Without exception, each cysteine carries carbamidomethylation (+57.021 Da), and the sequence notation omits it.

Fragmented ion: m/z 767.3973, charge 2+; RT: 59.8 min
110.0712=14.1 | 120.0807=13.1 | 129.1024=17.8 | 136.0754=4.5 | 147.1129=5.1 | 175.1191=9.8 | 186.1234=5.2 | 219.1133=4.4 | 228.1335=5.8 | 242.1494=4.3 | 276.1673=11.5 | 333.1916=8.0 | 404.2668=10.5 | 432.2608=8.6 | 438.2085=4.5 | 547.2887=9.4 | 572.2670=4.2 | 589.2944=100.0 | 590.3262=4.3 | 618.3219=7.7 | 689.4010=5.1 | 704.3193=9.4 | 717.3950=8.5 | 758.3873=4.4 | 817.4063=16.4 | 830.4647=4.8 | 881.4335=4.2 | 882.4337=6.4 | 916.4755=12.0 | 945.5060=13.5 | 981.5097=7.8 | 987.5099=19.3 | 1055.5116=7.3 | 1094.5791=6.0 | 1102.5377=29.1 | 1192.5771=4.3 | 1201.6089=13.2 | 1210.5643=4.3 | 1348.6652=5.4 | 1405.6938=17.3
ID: KGFVDAVIDPSETR
Chance of being right: 99%
Error: -2.2 ppm
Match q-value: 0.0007
Neutral mass: 1532.780 Da
Marked peaks:
* 120.0807 = imm(F)
* 175.1191 = y1+
* 186.1234 = b2+
* 276.1673 = y2+
* 333.1916 = b3+
* 404.2668 = a4+
* 432.2608 = b4+
* 547.2887 = b5+
* 572.2670 = y5-NH3+
* 589.2944 = y5+
* 590.3262 = a6+
* 618.3219 = b6+
* 689.4010 = a7+
* 704.3193 = y6+
* 717.3950 = b7+
* 758.3873 = precursor-H2O++
* 817.4063 = y7+
* 916.4755 = y8+
* 945.5060 = b9+
* 987.5099 = y9+
* 1102.5377 = y10+
* 1201.6089 = y11+
* 1348.6652 = y12+
* 1405.6938 = y13+

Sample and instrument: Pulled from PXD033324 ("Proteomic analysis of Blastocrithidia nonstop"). Recorded for this sample: organism: Blastocrithidia nonstop; strain: p57; material: cells; extract: tryptic peptides (FASP). Digestion was done with trypsin. Instrument used: LTQ Orbitrap Elite. Fragmentation used: HCD.